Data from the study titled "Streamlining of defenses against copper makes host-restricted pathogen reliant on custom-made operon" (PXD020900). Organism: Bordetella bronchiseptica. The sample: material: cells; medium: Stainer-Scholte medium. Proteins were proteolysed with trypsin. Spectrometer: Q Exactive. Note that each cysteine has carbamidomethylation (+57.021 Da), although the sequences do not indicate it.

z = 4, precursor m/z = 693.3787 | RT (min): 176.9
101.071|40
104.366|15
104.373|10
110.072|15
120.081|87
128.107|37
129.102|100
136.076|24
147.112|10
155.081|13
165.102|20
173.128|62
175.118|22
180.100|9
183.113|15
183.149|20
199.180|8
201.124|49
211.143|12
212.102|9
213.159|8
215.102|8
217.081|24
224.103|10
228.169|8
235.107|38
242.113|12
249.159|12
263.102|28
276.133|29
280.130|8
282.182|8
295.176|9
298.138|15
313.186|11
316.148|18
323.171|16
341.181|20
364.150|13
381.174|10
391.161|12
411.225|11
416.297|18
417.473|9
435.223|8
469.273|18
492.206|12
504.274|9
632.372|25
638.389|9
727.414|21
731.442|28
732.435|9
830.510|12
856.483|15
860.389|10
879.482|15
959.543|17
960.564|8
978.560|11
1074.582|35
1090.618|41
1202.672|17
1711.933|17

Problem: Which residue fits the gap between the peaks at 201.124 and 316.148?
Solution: For a gap of 115.024, the match is aspartate (D), with residue mass 115.027.

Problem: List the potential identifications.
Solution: VTDFQPGSVKPLAEVKDEVVSEIRK
Confidence: 99%
Other contenders: none close

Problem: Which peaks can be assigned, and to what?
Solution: 147.112 y1 | 416.297 y3 | 632.372 y5 | 731.442 y6 | 830.510 y7 | 959.543 y8 | 1074.582 y9 | 1202.672 y10 | 856.483 y15^2 | 1090.618 y20^2 | 727.414 y20^3 | 201.124 b2 | 316.148 b3 | 129.102 y1-H2O | 183.113 b2-H2O | 298.138 b3-H2O | 173.128 a2 | 224.103 internal PGS-H2O | 242.113 internal PGS | 282.182 internal PLA | 341.181 internal PGSV | 364.150 internal TDF | 391.161 internal DFQ | 411.225 internal PLAE | 469.273 internal PGSVK | 492.206 internal TDFQ | 638.389 internal PLAEVK | 101.071 immonium Q | 120.081 immonium F

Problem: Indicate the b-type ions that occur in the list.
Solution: b2 and b3.